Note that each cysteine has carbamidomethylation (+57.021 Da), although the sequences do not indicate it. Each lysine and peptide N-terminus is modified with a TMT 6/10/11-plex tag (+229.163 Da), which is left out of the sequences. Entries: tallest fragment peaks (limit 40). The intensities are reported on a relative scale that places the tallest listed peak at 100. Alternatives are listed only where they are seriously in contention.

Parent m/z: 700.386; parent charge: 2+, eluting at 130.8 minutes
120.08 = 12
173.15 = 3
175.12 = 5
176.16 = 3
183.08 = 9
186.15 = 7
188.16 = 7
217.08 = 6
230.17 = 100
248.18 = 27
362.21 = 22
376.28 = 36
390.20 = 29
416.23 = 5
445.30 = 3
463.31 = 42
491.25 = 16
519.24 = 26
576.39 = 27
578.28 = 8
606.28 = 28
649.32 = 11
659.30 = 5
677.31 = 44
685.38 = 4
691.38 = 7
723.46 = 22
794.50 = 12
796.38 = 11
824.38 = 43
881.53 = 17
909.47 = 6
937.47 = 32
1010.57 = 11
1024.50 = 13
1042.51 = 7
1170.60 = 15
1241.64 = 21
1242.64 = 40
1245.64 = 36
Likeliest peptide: CESAFLSK
Chance of being right: 99%
Modifications: only the fixed ones
Monoisotopic mass: 1398.7583 Da
Backbone bonds with an ion: 7 of 7
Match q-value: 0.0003
Protein match: Large ribosomal subunit protein eL24 (RPL24, P83731)
Location: 36-43
Residues whose order the peaks leave open: none
Peak identities:
| m/z | ion |
|---|---|
| 230.17 | tag ion |
| 677.31 | b4 |
| 824.38 | b5 |
| 463.31 | y2 |
| 376.28 | y1 |
| 937.47 | b6 |
| 390.20 | b1 |
| 606.28 | b3 |
| 576.39 | y3 |
| 519.24 | b2 |
| 723.46 | y4 |
| 362.21 | a1 |
| 881.53 | y6 |
| 491.25 | a2 |
| 1024.50 | b7 |
| 120.08 | immonium F |
| 794.50 | y5 |
| 649.32 | a4 |
| 1010.57 | y7 |
| 796.38 | a5 |
| 578.28 | a3 |
| 691.38 | parent-H2O 2+ |
| 909.47 | a6 |
| 217.08 | internal ES |
| 659.30 | b4-H2O |
| 445.30 | y2-H2O |

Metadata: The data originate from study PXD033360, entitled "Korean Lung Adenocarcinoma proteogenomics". Biological source: Homo sapiens. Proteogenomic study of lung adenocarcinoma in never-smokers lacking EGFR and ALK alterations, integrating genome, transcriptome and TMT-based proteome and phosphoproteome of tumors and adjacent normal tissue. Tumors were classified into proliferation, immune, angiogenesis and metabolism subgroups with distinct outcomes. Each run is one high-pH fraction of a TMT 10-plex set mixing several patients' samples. The digesting enzyme was trypsin. Setup: Q Exactive, HCD.